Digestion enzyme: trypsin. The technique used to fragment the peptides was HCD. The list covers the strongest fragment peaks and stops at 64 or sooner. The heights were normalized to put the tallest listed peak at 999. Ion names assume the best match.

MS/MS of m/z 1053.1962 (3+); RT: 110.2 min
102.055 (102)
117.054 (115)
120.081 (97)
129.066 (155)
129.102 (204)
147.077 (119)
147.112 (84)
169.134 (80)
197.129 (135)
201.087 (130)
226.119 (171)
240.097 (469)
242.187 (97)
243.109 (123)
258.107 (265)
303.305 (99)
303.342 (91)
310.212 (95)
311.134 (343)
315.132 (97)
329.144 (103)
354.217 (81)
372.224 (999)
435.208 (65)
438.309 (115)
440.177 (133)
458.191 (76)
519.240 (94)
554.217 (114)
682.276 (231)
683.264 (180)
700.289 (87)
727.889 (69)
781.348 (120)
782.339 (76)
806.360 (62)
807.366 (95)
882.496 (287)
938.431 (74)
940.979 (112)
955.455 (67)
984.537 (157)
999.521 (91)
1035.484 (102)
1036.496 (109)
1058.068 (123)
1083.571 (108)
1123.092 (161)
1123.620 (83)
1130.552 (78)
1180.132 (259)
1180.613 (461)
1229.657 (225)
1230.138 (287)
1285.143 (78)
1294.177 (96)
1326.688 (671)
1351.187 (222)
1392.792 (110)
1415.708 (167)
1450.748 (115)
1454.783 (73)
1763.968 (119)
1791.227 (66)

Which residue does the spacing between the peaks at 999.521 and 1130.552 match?
They sit 131.031 apart, and that matches methionine (M) (residue mass 131.040).

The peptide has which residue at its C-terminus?
Residue: lysine (K).

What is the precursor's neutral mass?
Using (m/z − 1.00728) × 3, the mass is 3156.567 Da.

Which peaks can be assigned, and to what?
147.112: y1 | 372.224: y3 | 999.521: y9 | 1130.552: y10 | 1326.688: y12 | 1454.783: y13 | 727.889: y13++ | 1763.968: y16 | 882.496: y16++ | 984.537: y18++ | 1058.068: y19++ | 1180.132: y21++ | 1229.657: y22++ | 1450.748: y26++ | 258.107: b2 | 329.144: b3 | 458.191: b4 | 700.289: b6 | 129.102: y1-H2O | 1285.143: y23-NH3++ | 240.097: b2-H2O | 311.134: b3-H2O | 440.177: b4-H2O | 554.217: b5-H2O | 682.276: b6-H2O | 683.264: b6-NH3 | 781.348: b7-H2O | 782.339: b7-NH3 | 102.055: a1 | 169.134: internal PV-CO | 197.129: internal PV | 201.087: internal AE | 226.119: internal PQ | 242.187: internal LK | 243.109: internal NQ | 310.212: internal PVL | 315.132: internal AEN | 438.309: internal PVLK | 120.081: F immonium

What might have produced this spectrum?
{"EQAENQVDEFGFPVLKPVMNQSNALPQK": "99%"}

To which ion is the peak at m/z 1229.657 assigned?
The ion y22++ gives the peak at m/z 1229.657; it corresponds to the last 22 residues (VDEFGFPVLKPVMNQSNALPQK), charge 2+.

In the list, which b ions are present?
b2, b3, b4 and b6.

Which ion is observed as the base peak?
The signal at m/z 372.224 corresponds to y3, namely the last 3 residues (PQK), charge 1+.